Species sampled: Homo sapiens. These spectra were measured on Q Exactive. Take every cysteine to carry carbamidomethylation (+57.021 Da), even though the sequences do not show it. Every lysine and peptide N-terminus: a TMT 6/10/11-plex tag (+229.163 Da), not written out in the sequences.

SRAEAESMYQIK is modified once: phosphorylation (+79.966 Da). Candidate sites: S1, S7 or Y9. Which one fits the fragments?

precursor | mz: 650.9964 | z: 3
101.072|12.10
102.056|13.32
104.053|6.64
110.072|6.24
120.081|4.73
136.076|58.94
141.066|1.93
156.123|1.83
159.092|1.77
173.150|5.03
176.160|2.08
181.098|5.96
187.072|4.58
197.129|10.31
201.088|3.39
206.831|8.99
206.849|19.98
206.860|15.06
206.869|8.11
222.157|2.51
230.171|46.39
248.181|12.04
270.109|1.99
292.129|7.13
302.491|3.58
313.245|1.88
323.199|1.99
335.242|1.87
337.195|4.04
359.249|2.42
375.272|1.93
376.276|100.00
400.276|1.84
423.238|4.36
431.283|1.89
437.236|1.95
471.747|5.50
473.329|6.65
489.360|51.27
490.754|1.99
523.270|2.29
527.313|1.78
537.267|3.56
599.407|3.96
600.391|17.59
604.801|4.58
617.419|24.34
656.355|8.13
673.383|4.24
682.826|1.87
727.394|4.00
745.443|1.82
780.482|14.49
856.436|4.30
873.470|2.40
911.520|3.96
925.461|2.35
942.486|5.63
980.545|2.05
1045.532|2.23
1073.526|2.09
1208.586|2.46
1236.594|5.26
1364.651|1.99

The modification is placed on S7, which gives SRAEAES(ph)MYQIK. Supporting ion data: y4+ at 780.482 and y5+ at 911.520. Fit: S7, not Y9. Ion(s) b4++ at 337.195, b4+ at 673.383 and b6+ at 873.470: match for S7, no match for S1.

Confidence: confident
Annotation: 101.072 (Imm-Q); 102.056 (Imm-E); 104.053 (Imm-M); 136.076 (Imm-Y); 201.088 (AE internal); 230.171 (intact tag); 292.129 (YQ internal); 337.195 (b4++); 359.249 (y1-NH3+); 376.276 (y1+); 437.236 (b6++); 471.747 (b7-H3PO4++); 489.360 (y2+); 527.313 (b3-NH3+); 537.267 (b8-H3PO4++); 599.407 (y3-H2O+); 600.391 (y3-NH3+); 617.419 (y3+); 656.355 (b4-NH3+); 673.383 (b4+); 682.826 (b10-H3PO4++); 727.394 (b5-NH3+); 780.482 (y4+); 856.436 (b6-NH3+); 873.470 (b6+); 911.520 (y5+); 942.486 (b7-H3PO4+); 980.545 (y6-H3PO4+); 1073.526 (b8-H3PO4+); 1236.594 (b9-H3PO4+); 1364.651 (b10-H3PO4+)